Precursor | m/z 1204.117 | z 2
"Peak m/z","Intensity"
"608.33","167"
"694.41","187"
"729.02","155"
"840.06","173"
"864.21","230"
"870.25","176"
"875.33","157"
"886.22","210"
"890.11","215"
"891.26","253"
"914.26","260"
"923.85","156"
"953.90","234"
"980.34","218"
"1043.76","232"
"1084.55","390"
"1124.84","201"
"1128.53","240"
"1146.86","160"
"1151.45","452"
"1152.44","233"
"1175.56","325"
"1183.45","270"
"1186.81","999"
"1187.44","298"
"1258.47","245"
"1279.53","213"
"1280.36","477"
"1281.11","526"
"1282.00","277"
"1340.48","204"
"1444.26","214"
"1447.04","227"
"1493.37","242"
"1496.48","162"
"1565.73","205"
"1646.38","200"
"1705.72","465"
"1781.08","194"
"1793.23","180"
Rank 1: VDSVTNINATIQPYAEAFGLQR
Posterior probability: 90%
Competing matches: n/a
Mods: none
Elemental formula: C106H167N29O35
Calculated mass: 2406.2179 Da
Intensity explained: 21%
Cleavages seen: 5 of 21
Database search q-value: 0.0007
Organism: Ceratopteris richardii
Neutral mass: 2406.219 Da
Residues whose order the peaks leave open: V1-I7, N8-A9, T10-I11, P13-Y14, A15-R22
Peak assignments:
y8	891.26
y10	1151.45
y11	1279.53
y15^2+	840.06
b7	729.02
b9	914.26
b11	1128.53
a9	886.22
y10 isotope	1152.44

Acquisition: Material from Ceratopteris richardii was analysed. Recorded for this sample: run type: fraction series; material: frond extract; extract: native extract, size exclusion chromatography. The sample was digested using trypsin. MS used: Orbitrap Fusion. Fragment masses are of low resolution, good to about 0.5 m/z.